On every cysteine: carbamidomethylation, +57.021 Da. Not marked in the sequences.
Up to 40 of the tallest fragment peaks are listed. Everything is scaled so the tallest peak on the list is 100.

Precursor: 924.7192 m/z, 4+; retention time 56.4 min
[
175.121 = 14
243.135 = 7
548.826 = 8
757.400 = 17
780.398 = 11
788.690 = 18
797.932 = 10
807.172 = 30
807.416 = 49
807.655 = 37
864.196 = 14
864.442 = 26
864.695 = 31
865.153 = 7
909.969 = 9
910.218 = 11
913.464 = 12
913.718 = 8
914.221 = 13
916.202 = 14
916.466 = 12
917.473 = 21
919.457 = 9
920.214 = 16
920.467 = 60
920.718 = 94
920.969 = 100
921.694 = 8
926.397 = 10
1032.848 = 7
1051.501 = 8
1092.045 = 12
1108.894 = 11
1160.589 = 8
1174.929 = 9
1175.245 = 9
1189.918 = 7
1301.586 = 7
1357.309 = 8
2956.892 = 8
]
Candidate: IELDLSLRRPNASENQSSGDRPSLHPSSASAFTR
Chance of being right: 60%
Competing matches: something unlisted, 40%
Peak assignments:
[
175.121 = 14 [y1+]
243.135 = 7 [b2+]
548.826 = 8 [b9++]
757.400 = 17 [y14++]
780.398 = 11 [b21+++]
788.690 = 18 [unassigned]
797.932 = 10 [b14++]
807.172 = 30 [unassigned]
807.416 = 49 [unassigned]
807.655 = 37 [unassigned]
864.196 = 14 [unassigned]
864.442 = 26 [unassigned]
864.695 = 31 [unassigned]
865.153 = 7 [unassigned]
909.969 = 9 [b16-H2O++]
910.218 = 11 [unassigned]
913.464 = 12 [unassigned]
913.718 = 8 [unassigned]
914.221 = 13 [unassigned]
916.202 = 14 [unassigned]
916.466 = 12 [unassigned]
917.473 = 21 [unassigned]
919.457 = 9 [y26+++]
920.214 = 16 [p-H2O++++]
920.467 = 60 [p-NH3++++]
920.718 = 94 [p-NH3++++ 13C]
920.969 = 100 [p-NH3++++ 13C2]
921.694 = 8 [unassigned]
926.397 = 10 [unassigned]
1032.848 = 7 [unassigned]
1051.501 = 8 [y20++]
1092.045 = 12 [b20++]
1108.894 = 11 [unassigned]
1160.589 = 8 [unassigned]
1174.929 = 9 [unassigned]
1175.245 = 9 [unassigned]
1189.918 = 7 [unassigned]
1301.586 = 7 [unassigned]
1357.309 = 8 [unassigned]
2956.892 = 8 [unassigned]
]

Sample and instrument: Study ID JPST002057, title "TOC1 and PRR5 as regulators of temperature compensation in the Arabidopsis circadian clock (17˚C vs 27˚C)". The sample derives from Arabidopsis thaliana. Proteolysis was carried out with trypsin. Instrument and fragmentation method: Orbitrap Exploris 480, HCD.